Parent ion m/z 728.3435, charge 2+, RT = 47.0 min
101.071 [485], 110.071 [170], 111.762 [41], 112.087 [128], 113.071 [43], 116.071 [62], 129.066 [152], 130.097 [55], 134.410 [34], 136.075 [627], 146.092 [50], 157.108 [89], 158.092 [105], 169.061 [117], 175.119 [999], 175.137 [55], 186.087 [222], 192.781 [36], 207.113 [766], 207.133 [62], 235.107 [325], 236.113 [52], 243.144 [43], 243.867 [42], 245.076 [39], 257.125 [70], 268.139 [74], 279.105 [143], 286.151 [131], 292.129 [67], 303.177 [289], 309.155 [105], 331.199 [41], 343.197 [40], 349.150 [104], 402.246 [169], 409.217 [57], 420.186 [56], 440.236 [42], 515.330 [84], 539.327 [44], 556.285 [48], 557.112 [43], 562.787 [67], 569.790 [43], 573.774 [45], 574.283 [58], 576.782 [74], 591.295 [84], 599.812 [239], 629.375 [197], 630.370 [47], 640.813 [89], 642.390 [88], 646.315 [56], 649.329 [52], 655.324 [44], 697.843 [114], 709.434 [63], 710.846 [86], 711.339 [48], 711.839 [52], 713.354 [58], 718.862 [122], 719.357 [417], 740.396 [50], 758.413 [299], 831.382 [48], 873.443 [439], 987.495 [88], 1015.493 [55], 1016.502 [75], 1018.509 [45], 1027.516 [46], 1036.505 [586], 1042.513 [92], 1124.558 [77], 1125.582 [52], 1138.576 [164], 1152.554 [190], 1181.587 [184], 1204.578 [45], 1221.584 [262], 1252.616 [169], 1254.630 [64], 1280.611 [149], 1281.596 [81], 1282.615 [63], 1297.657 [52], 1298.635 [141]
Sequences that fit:
- AYGQYDENLVQR [very strong, 99%]
PTMs: none | Molecular formula: C63H94N18O22 | Theoretical neutral mass: 1454.6790 Da | Precursor mass error: -4.5 ppm | Intensity explained: 54% | Bond coverage: 10 of 11 | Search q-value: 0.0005 | Precursor neutral mass: 1454.672 Da
Ion assignments: 101.071 (imm Q), 112.087 (imm R-17), 136.075 (imm Y), 157.108 (y1-18), 158.092 (y1-17), 175.119 (y1), 186.087 (GQ internal), 207.113 (a2), 235.107 (b2), 245.076 (DE internal), 286.151 (y2-17), 292.129 (b3), 303.177 (y2), 349.150 (YGQ internal), 402.246 (y3), 420.186 (b4), 515.330 (y4), 573.774 (y9-18^2+), 629.375 (y5), 740.396 (y6-18), 758.413 (y6), 873.443 (y7), 1036.505 (y8), 1221.584 (y10)

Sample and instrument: The enzyme used for digestion was trypsin. Setup: Q Exactive HF, HCD.